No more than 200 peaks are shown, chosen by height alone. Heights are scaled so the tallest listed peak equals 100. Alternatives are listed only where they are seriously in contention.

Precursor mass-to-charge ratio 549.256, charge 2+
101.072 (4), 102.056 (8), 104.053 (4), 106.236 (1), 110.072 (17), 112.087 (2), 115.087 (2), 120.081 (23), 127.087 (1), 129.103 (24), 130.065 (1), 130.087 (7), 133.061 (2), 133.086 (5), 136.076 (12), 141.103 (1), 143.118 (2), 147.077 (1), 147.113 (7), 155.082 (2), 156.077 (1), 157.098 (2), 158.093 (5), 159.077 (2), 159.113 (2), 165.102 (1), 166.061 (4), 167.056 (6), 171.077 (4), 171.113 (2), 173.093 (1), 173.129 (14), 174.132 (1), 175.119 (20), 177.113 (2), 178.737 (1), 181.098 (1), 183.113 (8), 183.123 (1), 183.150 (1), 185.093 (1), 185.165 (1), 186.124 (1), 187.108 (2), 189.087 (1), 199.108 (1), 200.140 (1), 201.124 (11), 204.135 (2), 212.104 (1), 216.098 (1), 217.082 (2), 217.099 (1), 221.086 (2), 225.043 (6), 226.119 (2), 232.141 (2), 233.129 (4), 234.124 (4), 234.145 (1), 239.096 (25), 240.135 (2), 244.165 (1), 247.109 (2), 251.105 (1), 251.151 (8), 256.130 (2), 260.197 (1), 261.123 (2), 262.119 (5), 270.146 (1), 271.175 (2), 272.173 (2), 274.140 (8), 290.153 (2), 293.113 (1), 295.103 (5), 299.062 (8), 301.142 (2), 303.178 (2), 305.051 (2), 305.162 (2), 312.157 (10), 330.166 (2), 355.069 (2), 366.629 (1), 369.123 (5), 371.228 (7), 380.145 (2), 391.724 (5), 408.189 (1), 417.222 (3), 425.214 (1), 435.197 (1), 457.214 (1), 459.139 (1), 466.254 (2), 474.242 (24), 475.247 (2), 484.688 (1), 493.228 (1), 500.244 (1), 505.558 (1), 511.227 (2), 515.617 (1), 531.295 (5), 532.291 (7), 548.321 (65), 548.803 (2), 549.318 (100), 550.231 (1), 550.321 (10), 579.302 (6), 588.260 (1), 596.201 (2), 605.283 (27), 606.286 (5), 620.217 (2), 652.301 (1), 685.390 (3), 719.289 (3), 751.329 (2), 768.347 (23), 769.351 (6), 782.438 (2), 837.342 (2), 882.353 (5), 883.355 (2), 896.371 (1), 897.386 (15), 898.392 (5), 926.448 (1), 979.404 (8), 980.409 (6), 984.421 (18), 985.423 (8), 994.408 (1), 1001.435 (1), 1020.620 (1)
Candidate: LSEYMGNAGR
Certainty: confident, 99%
Next best: none
PTMs: none
Monoisotopic mass: 1096.4971 Da
Protein: Catenin alpha-1 (CTNNA1, P35221)
Residues: 348-357
Species: Homo sapiens
Observed mass: 1096.497 Da
What each peak is:
102.056	immonium E
104.053	immonium M
112.087	immonium R-NH3
136.076	immonium Y
158.093	y1-NH3
173.129	a2
174.132	a2 M+1
175.119	y1
183.113	b2-H2O
201.124	b2
232.141	y2
303.178	y3
312.157	b3-H2O
330.166	b3
380.145	SEY internal
417.222	y4
457.214	y5-NH3
474.242	y5
475.247	y5 M+1
493.228	b4
588.260	y6-NH3
605.283	y6
606.286	y6 M+1
768.347	y7
769.351	y7 M+1
897.386	y8
898.392	y8 M+1
984.421	y9
985.423	y9 M+1

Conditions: This one is from Homo sapiens. Experimental condition: material: bladder tissue; method: LC-MS/MS, Q Exactive HF. Dissociation method: HCD.